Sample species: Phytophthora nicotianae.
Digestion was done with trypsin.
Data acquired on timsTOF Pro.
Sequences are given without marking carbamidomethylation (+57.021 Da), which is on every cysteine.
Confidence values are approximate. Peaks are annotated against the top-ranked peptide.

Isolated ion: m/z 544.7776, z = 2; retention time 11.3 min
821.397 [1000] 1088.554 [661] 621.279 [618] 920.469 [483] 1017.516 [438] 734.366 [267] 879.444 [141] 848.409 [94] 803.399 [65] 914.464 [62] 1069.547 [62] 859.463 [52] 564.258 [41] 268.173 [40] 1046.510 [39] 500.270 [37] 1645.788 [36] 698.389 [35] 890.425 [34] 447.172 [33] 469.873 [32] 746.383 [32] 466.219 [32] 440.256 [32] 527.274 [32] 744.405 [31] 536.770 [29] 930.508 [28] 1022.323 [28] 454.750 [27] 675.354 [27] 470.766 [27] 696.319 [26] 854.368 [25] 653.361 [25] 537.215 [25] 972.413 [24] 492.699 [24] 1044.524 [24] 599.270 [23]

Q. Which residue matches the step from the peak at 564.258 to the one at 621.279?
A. The residue mass of glycine (G) is 57.021, which matches the gap of 57.021.

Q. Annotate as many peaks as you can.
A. 564.258 [y4], 621.279 [y5], 734.366 [y6], 821.397 [y7], 920.469 [y8], 1017.516 [y9], 653.361 [b7], 1088.554 [p]

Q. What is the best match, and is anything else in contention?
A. APVSIGQCTR
How sure: near certain
Not ruled out: none close